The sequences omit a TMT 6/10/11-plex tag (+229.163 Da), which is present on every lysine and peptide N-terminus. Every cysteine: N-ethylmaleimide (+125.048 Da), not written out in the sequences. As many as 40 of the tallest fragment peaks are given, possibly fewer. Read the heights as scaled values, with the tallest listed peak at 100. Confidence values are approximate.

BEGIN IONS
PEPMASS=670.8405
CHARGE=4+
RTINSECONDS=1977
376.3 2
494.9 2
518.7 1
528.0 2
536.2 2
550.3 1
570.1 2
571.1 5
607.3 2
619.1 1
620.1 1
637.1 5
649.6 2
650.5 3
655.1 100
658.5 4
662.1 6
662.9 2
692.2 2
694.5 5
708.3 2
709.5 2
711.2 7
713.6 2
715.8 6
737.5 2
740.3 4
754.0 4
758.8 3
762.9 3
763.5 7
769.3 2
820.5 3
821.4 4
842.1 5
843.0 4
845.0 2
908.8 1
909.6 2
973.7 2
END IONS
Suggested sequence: VAHSDDGVQWTVYEEQGSSK 90%
PTMs: only the fixed ones | Chemical formula: C111[13C]8H180N28[15N]2O40 | Mass error: +5.5 ppm | Intensity explained: 2% | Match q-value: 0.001 | Protein: Lactadherin (Mfge8, P21956) | Species: Mus musculus | Observed mass: 2679.333 Da | Stretches of unproven order: V1-T11, V12-Q16, G17-K20
What each peak is:
ion	m/z
y4	607.3
b11^2	713.6

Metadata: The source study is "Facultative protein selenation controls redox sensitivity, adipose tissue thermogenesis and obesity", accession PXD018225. Organism of origin: Mus musculus. The study developed a mass spectrometric method to detect selenium incorporated into proteins in place of sulfur, focusing on thermogenic adipose tissue in mice. It examined facultative selenocysteine incorporation at cysteine sites such as UCP1 C253 and the effect of dietary selenium supplementation. Digestion was done with trypsin. Fragment spectra were generated by CID and measured on LTQ Orbitrap Velos. Fragments were measured at unit resolution, so match them within 0.5 m/z.